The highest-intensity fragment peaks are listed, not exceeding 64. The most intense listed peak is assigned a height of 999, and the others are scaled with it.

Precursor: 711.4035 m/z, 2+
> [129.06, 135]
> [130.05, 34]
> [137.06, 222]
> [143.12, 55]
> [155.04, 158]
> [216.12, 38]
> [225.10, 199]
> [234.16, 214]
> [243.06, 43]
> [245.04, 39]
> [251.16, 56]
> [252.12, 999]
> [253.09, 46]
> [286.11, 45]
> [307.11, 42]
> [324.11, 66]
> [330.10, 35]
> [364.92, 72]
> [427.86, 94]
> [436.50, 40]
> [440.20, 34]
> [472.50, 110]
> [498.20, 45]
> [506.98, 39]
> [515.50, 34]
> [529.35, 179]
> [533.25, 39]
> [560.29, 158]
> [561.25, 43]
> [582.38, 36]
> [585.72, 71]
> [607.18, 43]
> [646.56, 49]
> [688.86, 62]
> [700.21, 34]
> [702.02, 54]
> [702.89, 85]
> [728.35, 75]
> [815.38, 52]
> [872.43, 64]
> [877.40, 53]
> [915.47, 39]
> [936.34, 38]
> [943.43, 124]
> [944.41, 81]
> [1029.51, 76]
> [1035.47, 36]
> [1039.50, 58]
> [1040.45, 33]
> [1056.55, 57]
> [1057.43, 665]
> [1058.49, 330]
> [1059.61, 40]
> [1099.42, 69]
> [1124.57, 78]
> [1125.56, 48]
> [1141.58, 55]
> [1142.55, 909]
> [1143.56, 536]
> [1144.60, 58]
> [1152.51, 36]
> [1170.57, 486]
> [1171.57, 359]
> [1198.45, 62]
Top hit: R(+10.01)PAPQPASGANIPK(+8.01)
ID confidence: secure
Modifications: a heavy SILAC label on R1 and a heavy SILAC label on K14; Molecular formula: C49[13C]12H102N14[15N]6O18; Order not fixed by the main ion series: R1-Q5, P6-A7
Assignments: 252.12 -> y2 | 1142.55 -> a12 | 1057.43 -> b11 | 1170.57 -> b12 | 1171.57 -> b12 iso1 | 1058.49 -> b11 iso1 | 137.06 -> y1-H2O | 234.16 -> y2-H2O | 529.35 -> b11++ | 155.04 -> y1 | 560.29 -> b5 | 943.43 -> b10 | 472.50 -> b10++ | 427.86 -> b9-H2O++ | 944.41 -> b10 iso1 | 1029.51 -> a11 | 728.35 -> b7 | 872.43 -> b9 | 1039.50 -> b11-H2O | 1141.58 -> y12-NH3 | 815.38 -> b8 | 561.25 -> b5 iso1 | 607.18 -> y6 | 307.11 -> a3 | 533.25 -> y5-NH3 | 915.47 -> a10 | 1152.51 -> b12-H2O

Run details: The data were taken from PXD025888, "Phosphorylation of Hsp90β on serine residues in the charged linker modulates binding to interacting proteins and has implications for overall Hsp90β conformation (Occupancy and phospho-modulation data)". This one is from Homo sapiens. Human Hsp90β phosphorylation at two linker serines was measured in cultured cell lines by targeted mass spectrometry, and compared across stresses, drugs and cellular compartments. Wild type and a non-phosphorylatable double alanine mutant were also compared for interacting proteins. The measurements were made on Orbitrap Fusion. The fragment scans are low resolution (about ±0.5 m/z).